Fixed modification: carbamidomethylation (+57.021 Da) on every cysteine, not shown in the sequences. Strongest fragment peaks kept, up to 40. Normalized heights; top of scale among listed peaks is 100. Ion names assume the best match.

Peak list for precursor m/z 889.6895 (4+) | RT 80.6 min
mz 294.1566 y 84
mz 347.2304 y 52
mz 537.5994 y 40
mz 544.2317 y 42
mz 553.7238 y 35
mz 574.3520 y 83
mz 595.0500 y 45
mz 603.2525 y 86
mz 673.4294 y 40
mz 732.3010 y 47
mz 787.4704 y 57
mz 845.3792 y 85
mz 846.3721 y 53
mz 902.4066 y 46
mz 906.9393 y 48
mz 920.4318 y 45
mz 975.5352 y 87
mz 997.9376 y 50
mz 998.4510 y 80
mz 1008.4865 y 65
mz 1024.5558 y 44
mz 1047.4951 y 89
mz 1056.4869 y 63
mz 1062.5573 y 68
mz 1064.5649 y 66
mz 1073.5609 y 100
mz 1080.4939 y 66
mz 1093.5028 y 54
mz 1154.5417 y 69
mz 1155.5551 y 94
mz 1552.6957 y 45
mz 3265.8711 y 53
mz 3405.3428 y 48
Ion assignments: 347.23 [y3]; 574.35 [y6]; 673.43 [y7]; 787.47 [y8]; 975.54 [y10]; 1062.56 [y11]; 294.16 [b3]; 1056.49 [b20²⁺]; 1154.54 [b22²⁺]; 997.94 [b19-H2O²⁺]; 1047.50 [b20-H2O²⁺]
Proposed sequence: GVHPLSCHGWVLGEHGDSSVPVWSGMNVAGVSLK, high
Modifications: only the fixed ones
Theoretical neutral mass: 3554.7187 Da
Precursor error: +2.9 ppm
Matched intensity: 37%
Bonds covered: 9 of 33
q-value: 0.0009
Protein match: L-lactate dehydrogenase A chain (LDHA, P00338)
Protein positions: 179-212
Stretches of unproven order: G1-H3, P4-V20, P21-V22, G25-M26, A29-V31, S32-K34

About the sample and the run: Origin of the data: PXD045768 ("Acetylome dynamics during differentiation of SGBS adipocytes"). This sample is of Homo sapiens origin. Sample details: strain: SGBS; material: differentiating adipocytes (cells); treatment: adipogenic differentiation; extract: acetyl-lysine immunoaffinity enriched peptides. The digestion used trypsin. Measured on Q Exactive HF.